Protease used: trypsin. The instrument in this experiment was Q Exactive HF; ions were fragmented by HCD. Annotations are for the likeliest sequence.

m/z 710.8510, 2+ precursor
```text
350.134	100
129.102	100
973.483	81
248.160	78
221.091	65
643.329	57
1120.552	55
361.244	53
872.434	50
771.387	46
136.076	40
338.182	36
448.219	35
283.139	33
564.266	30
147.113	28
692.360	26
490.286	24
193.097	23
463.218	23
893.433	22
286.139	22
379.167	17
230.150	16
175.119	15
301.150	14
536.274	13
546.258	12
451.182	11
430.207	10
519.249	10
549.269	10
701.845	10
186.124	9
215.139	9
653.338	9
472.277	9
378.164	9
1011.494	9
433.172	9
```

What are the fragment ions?
175.119 y1, 643.329 y5, 771.387 y7, 872.434 y8, 973.483 y9, 1120.552 y10, 653.338 y12 2+, 301.150 b3, 448.219 b4, 549.269 b5, 283.139 b3-H2O, 430.207 b4-H2O, 701.845 precursor-H2O 2+

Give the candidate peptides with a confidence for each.
N[Deamidated]GKFTTGAPGWQR
Reliability: 99%

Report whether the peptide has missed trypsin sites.
Yes, 1: after K3.

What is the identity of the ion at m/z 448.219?
You are looking at b4 at m/z 448.219, which corresponds to the first 4 residues (NGKF), charge 1+.

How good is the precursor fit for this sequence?
m/z calculated: 710.8520. Resulting error: -1.5 ppm.

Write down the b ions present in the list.
b3, b4 and b5.